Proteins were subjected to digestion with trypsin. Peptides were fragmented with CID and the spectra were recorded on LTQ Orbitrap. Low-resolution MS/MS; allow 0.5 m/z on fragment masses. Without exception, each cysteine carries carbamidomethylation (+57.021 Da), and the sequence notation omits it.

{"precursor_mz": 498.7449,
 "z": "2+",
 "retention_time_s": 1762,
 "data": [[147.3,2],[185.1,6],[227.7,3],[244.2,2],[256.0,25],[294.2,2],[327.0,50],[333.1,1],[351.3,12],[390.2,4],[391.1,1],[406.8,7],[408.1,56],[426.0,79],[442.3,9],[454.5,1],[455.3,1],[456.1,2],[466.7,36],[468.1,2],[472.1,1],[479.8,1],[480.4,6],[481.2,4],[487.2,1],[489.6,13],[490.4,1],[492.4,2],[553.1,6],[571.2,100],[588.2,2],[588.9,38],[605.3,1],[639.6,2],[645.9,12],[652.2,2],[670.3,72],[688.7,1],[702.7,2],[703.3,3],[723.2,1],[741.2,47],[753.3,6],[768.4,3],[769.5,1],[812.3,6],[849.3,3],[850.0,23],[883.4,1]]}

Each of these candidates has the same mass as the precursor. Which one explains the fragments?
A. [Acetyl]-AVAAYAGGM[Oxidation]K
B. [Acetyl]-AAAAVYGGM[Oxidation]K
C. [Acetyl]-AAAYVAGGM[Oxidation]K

Candidate B. The b and y ion matches total 10 for A, 19 for B and 15 for C.

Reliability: 99%
Identified fragments:
147.3  y1
185.1  b2
256.0  b3
327.0  b4
351.3  y3
390.2  y4-H2O
406.8  y8^2+
408.1  y4
426.0  b5
442.3  y9^2+
489.6  parent-H2O^2+
553.1  y5-H2O
571.2  y5
645.9  b7
670.3  y6
703.3  b8
741.2  y7
812.3  y8
850.0  b9